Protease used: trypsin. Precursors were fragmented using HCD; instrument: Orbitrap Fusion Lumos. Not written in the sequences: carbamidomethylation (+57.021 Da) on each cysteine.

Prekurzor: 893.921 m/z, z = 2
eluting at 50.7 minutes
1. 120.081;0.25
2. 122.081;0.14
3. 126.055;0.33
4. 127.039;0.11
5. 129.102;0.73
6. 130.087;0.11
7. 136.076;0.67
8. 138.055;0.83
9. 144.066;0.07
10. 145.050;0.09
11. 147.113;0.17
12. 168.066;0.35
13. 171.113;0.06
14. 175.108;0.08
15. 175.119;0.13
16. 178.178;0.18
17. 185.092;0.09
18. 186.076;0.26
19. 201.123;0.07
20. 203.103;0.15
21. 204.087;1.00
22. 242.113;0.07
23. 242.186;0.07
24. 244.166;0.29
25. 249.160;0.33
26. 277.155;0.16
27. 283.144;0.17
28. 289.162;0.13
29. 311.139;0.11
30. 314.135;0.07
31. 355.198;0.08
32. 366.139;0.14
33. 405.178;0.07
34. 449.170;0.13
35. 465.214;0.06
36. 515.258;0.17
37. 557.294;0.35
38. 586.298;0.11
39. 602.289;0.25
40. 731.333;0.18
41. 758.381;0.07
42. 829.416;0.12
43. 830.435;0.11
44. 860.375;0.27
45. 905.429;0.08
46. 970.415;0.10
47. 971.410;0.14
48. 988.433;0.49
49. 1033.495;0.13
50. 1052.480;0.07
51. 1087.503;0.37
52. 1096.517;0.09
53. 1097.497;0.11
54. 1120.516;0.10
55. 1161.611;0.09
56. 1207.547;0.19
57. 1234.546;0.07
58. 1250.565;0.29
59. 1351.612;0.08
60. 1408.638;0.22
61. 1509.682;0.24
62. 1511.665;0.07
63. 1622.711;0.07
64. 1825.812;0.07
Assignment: YLTGTYVQEESPEGGR as its M+1 isotope (prob. 0.90)
Modifications: none
Formula: C77H116N20O29
Calculated mass: 1784.8217 Da
Explained intensity: 34%
Residues the ladder does not order: Y1-L2, P12-E13
Peak labels: 175.119 y_1 | 289.162 y_3 | 515.258 y_5 | 602.289 y_6 | 731.333 y_7 | 860.375 y_8 | 988.433 y_9 | 1087.503 y_10 | 1250.565 y_11 | 1351.612 y_12 | 1408.638 y_13 | 1509.682 y_14 | 277.155 b_2 | 970.415 y_9-H2O | 971.410 y_9-NH3 | 249.160 a_2 | 314.135 internal-ESP | 136.076 imm Y